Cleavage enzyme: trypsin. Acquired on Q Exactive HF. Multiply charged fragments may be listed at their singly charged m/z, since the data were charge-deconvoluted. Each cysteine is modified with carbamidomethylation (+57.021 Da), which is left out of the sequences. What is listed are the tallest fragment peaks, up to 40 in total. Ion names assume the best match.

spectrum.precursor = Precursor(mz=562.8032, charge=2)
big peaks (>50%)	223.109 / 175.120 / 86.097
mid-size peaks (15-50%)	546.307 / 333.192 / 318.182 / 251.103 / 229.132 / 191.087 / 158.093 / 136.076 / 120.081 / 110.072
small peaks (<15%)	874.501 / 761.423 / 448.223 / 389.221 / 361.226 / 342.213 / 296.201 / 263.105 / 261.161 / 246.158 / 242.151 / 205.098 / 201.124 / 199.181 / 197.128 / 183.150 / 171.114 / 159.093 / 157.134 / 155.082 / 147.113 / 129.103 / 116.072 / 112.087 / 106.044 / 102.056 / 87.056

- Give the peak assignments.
  147.113 is y1, 333.192 is y2, 448.223 is y3, 761.423 is y6, 874.501 is y7, 251.103 is b2, 129.103 is y1-H2O, 223.109 is a2, 201.124 is int. LS, 86.097 is imm. L/I, 136.076 is imm. Y, 159.093 is imm. W

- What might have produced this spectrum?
  1) SYLSLLDWK (confidence 99%)

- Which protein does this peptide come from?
  Soluble hydrogenase 42 kDa subunit (SRIMR7_19485, A0ABY3Z7C0), residues 210 to 218.